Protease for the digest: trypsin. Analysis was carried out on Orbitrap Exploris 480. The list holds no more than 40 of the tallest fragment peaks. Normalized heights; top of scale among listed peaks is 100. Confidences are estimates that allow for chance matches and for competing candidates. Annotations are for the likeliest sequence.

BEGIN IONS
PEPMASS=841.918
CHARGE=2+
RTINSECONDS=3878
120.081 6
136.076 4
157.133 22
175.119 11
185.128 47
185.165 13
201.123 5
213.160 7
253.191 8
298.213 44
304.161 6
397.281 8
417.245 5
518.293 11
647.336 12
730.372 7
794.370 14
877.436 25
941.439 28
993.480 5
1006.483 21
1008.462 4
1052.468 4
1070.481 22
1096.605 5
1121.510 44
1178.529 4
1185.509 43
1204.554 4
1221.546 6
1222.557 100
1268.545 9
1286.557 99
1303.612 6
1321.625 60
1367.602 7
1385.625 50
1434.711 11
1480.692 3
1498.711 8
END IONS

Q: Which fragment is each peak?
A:
y10-64: 1222.557
y10: 1286.557
y11-64: 1321.625
y11: 1385.625
b2: 185.128
b3: 298.213
y9-64: 1121.510
y9: 1185.509
y7: 941.439
y7-64: 877.436
y8: 1070.481
a2: 157.133
y8-64: 1006.483
y6: 794.370
internal-IV-28: 185.165
y5: 647.336
y12-64: 1434.711
y4: 518.293
y1: 175.119
y10-18: 1268.545
b4: 397.281
y12: 1498.711
y6-64: 730.372
internal-IV: 213.160
y11-18: 1367.602
y2: 304.161
immonium F: 120.081
y3: 417.245
internal-VT: 201.123
y8-18: 1052.468
y12-18: 1480.692

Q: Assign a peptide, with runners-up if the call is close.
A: ALIVTDEFM(ox)ETIER (99%)

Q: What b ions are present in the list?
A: b2, b3 and b4.

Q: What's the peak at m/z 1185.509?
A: What appears at m/z 1185.509 is y9, namely the last 9 residues (DEFMETIER), charge 1+.